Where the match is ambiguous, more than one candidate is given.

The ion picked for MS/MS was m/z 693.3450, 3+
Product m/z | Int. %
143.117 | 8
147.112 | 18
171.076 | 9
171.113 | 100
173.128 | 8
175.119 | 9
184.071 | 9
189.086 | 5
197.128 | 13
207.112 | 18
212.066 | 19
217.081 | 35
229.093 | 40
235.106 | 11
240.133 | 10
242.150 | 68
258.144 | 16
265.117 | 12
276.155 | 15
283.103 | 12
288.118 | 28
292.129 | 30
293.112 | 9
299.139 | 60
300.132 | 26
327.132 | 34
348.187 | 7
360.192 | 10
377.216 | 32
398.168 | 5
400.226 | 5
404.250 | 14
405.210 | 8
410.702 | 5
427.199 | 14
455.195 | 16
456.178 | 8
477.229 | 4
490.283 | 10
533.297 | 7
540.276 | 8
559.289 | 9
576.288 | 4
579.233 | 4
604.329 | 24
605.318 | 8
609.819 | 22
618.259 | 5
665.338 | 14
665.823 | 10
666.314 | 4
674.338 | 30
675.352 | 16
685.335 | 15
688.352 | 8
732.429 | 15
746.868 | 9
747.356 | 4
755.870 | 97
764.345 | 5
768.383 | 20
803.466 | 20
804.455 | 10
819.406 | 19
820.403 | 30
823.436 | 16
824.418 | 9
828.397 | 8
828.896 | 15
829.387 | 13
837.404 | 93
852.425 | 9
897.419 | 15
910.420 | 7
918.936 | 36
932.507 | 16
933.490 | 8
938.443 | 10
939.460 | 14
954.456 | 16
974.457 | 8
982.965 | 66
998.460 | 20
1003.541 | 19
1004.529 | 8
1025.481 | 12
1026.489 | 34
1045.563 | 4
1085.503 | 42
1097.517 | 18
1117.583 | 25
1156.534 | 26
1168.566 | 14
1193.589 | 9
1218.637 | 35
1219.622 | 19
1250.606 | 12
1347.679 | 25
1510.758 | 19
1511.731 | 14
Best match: IGAYYYETNAEAKAEKEK
How sure: probable, 90%
Mods: none; Calculated monoisotopic mass: 2077.0004 Da; Precursor mass error: +6.1 ppm; Share of listed intensity explained: 60%; Bonds covered: 17 of 17; Taxon: Nasonia vitripennis; Measured neutral mass: 2077.013 Da; Order not shown by the fragments: none
Peak labels:
a2: 143.117
y1: 147.112
b2: 171.113
internal-AY-CO: 207.112
internal-AY: 235.106
b3: 242.150
y2-H2O: 258.144
internal-YE-CO: 265.117
y2: 276.155
internal-GAY: 292.129
internal-YE: 293.112
internal-YY-CO: 299.139
internal-YY: 327.132
a4: 377.216
internal-AYY: 398.168
y3: 404.250
b4: 405.210
internal-GAYY: 455.195
internal-YYE: 456.178
y4: 533.297
y10++: 559.289
y5: 604.329
y11++: 609.819
y12-H2O++: 665.338
y12-NH3++: 665.823
y12++: 674.338
y6: 732.429
y13-H2O++: 746.868
y13-NH3++: 747.356
y13++: 755.870
y7: 803.466
y14-H2O++: 828.397
y14-H2O++ isotope: 828.896
y14++: 837.404
y15-NH3++: 910.420
y15++: 918.936
y8: 932.507
y16++: 954.456
y17-NH3++: 974.457
y17++: 982.965
y9: 1003.541
y10: 1117.583
y11: 1218.637
y12: 1347.679
y13: 1510.758
Looks chimeric with: NNASTEYDLTEK (2+), giving b2 229.093, b3 300.132, y4 490.283, y7 897.419, y8 998.460, y9 1085.503, y10 1156.534

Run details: The sample was sourced from Nasonia vitripennis. Tissues crushed in liquid nitrogen, lysed in PBS with 0.1% SDS and protease inhibitors; 15 µg short-run SDS-PAGE, single band in-gel reduced, alkylated, trypsin-digested; label-free nanoLC-MS/MS on Q Exactive HF. The proteins had been digested by trypsin. Instrument used: Q Exactive HF.